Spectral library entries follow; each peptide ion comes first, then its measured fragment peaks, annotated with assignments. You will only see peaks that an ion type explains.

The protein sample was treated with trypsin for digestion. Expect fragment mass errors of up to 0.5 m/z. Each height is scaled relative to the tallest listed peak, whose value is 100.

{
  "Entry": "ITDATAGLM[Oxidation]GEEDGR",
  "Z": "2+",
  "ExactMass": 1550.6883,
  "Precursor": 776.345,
  "m_z": [1337.54, 1222.46, 1151.50, 1050.41, 979.42, 922.32, 792.30, 743.30, 725.37, 662.23, 630.24, 555.24, 476.21, 373.18, 330.16, 312.15, 232.13, 215.12],
  "relInt": [71.8, 27.5, 53.3, 25.5, 61.5, 35.8, 22.1, 32.1, 31.7, 91.0, 29.6, 18.6, 34.3, 22.8, 100.0, 48.6, 89.8, 28.8],
  "annotation": ["y13", "y12", "y11", "y10", "y9", "y8", "y7-NH3", "b8", "b8-H2O", "y6", "b7", "b6-H2O", "y4", "a4", "b3", "b3-H2O", "y2", "b2"]
}
Probability: 99%